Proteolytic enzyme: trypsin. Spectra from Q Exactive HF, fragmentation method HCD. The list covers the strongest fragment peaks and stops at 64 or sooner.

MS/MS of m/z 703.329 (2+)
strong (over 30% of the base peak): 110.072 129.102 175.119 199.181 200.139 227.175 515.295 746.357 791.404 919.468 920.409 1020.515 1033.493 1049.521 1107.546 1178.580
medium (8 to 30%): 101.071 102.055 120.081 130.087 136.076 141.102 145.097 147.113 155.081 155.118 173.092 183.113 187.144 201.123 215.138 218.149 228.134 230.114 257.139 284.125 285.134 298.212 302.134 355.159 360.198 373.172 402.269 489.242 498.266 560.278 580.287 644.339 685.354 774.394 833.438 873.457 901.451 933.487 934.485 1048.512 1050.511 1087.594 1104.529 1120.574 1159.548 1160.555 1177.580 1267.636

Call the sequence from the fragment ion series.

Precursor m/z 703.329 at 2+ works out to 1404.643 Da neutral mass.

y ladder, read from the C-terminal end, beginning with water plus a proton (19.018):
y1 175.119: +156.101 = R
y3 360.198: +185.079 = a gap (could be A + N, or G + Q, in either order)
y4 489.242: +129.044 = E
y5 560.278: +71.036 = A
y6 746.357: +186.079 = W
y? 920.409: +174.052 = perhaps S + S
y? 1033.493: +113.084 = L/I
y? 1104.529: +71.036 = A
Spacing between the final y ion and MH+: 301.12 = a gap (could be D + W, in either order)

The b series is read from the N-terminus and starts from a proton (1.007):
b2 173.092: +172.085 = a gap (could be A + T, in either order)
b3 302.134: +129.042 = E
b4 373.172: +71.038 = A

The steps fix [gap 172.085]EAL[gap 174.052]WAE[gap 185.079]R, where a mass stands for residues that they leave open. L stands for leucine or isoleucine, which have the same mass.

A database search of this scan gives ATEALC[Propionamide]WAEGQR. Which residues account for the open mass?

AT accounts for the 172.085 gap (calc. 172.085).
C[Propionamide] accounts for the 174.052 gap (calc. 174.046).
GQ accounts for the 185.079 gap (calc. 185.080).
Its calculated mass is 1404.646 Da, and the precursor gives 1404.643.

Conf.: fairly high, 90%
Fragment assignments: [(920.409, "y7"), (1033.493, "y8"), (746.357, "y6"), (175.119, "y1"), (1104.529, "y9"), (101.071, "imm(Q)"), (284.125, "b3-H2O"), (155.081, "b2-H2O"), (360.198, "y3"), (173.092, "b2"), (302.134, "b3"), (560.278, "y5"), (102.055, "imm(E)"), (373.172, "b4"), (489.242, "y4"), (145.097, "a2"), (355.159, "b4-H2O")]